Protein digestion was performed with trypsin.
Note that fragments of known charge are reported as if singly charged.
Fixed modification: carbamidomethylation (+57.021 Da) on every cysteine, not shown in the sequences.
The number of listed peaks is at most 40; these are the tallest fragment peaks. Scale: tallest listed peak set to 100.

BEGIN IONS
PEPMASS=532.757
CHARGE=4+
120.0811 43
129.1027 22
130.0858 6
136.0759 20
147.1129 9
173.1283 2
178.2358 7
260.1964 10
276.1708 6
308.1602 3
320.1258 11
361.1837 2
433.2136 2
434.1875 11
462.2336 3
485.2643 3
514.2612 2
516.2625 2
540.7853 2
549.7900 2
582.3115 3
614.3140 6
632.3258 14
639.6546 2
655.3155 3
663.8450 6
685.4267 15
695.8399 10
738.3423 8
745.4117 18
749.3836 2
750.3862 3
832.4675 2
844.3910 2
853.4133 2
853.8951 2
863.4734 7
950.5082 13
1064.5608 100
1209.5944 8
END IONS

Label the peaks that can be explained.
120.0811,F immonium
129.1027,y1-18
130.0858,y1-17
136.0759,Y immonium
147.1129,y1
260.1964,y2
276.1708,b2
462.2336,internal KFGE
485.2643,y8(2+)
540.7853,y9-18(2+)
549.7900,y9(2+)
582.3115,y10-64(2+)
614.3140,y10(2+)
663.8450,y11-64(2+)
685.4267,y6
695.8399,y11(2+)
738.3423,b6
832.4675,y7
844.3910,y14-18(2+)
1209.5944,y10-18

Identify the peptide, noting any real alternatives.
FKFGEEYEEHM(ox)PNTILK
Confidence: firm, 99%